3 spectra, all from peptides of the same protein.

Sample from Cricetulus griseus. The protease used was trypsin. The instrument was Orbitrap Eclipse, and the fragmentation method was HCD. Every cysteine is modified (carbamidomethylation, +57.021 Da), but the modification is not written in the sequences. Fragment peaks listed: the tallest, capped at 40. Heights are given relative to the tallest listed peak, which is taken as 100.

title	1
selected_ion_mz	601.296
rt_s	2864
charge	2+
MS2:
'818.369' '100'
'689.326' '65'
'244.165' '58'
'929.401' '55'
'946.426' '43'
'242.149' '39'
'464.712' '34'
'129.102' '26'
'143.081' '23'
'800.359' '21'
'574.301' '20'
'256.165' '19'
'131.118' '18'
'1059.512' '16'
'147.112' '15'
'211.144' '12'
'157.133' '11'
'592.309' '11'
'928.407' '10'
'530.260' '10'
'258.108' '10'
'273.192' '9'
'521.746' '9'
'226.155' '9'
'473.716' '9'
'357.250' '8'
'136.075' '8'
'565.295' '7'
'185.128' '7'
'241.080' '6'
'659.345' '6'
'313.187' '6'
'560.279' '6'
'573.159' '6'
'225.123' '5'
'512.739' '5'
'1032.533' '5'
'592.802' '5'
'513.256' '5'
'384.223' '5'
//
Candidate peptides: {"AALQEN(+0.98)GCLPK": "secure"}
Assigned peaks: y1-H2O at 129.102; b2 at 143.081; y1 at 147.112; internal AL-CO at 157.133; internal AL at 185.128; internal LP at 211.144; y2-H2O at 226.155; internal LQ at 242.149; y2 at 244.165; b3 at 256.165; internal QE at 258.108; internal ALQ at 313.187; y3 at 357.250; b4 at 384.223; y8-H2O++ at 464.712; y8++ at 473.716; y9-NH3++ at 521.746; y9++ at 530.260; y5 at 574.301; y6 at 689.326; y7-H2O at 800.359; y7 at 818.369; y8-NH3 at 929.401; y8 at 946.426; y9 at 1059.512

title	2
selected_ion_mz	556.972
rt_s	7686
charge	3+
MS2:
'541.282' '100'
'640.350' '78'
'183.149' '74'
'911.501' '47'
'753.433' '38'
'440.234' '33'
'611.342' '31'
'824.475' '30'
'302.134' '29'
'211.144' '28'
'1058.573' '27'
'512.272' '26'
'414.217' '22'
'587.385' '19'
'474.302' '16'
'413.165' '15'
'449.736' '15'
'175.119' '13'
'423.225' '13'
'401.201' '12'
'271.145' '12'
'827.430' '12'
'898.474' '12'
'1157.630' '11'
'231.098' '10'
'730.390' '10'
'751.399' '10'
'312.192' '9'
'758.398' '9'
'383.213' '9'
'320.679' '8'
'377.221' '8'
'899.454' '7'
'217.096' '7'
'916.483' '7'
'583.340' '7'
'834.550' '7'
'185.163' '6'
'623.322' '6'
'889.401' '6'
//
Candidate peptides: {"PITEAVFSALVTGHAR": "secure"}
Assigned peaks: y1 at 175.119; a2 at 183.149; b2 at 211.144; internal TE at 231.098; y5++ at 271.145; internal TEA at 302.134; b3 at 312.192; y6++ at 320.679; y7++ at 377.221; y3 at 383.213; internal TEAV at 401.201; b4-H2O at 423.225; y4 at 440.234; b5 at 512.272; y5 at 541.282; a6 at 583.340; b6 at 611.342; y6-NH3 at 623.322; y6 at 640.350; y7 at 753.433; b7 at 758.398; y8 at 824.475; b8-H2O at 827.430; b9-H2O at 898.474; y9 at 911.501; b9 at 916.483; y10 at 1058.573; y11 at 1157.630

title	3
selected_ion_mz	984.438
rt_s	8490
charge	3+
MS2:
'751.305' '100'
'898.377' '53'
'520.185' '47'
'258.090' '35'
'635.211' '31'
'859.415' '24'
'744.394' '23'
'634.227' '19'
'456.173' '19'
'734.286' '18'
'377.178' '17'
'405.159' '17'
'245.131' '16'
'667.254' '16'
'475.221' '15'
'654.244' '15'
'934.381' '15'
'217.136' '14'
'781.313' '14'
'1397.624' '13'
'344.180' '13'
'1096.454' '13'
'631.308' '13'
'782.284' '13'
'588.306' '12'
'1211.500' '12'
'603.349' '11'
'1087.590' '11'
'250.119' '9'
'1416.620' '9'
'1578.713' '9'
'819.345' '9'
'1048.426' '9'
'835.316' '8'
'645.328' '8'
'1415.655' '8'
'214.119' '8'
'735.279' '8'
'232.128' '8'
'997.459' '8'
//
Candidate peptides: {"IMTELGVDPDQDTYVNYVFPCFDNV": "secure"}
Assigned peaks: y2-H2O at 214.119; a2 at 217.136; y2 at 232.128; b2 at 245.131; internal PC at 258.090; internal TEL at 344.180; internal YVN at 377.178; internal FPC at 405.159; internal DPDQ at 456.173; b4 at 475.221; internal PCFD at 520.185; b5 at 588.306; internal PCFDN at 634.227; b6 at 645.328; y5 at 654.244; y6-NH3 at 734.286; b7 at 744.394; y6 at 751.305; b8 at 859.415; y7 at 898.377; y8 at 997.459; b13-H2O at 1397.624; b13 at 1415.655; b14 at 1578.713

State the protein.
Leucine-rich PPR motif-containing protein, mitochondrial (Lrpprc, G3GV47).

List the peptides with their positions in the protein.
PITEAVFSALVTGHAR (228-243), IMTELGVDPDQDTYVNYVFPCFDNV (463-487), AALQENGCLPK (492-502).

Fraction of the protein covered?
The peptides cover 52 of the 1392 residues, i.e. 4%.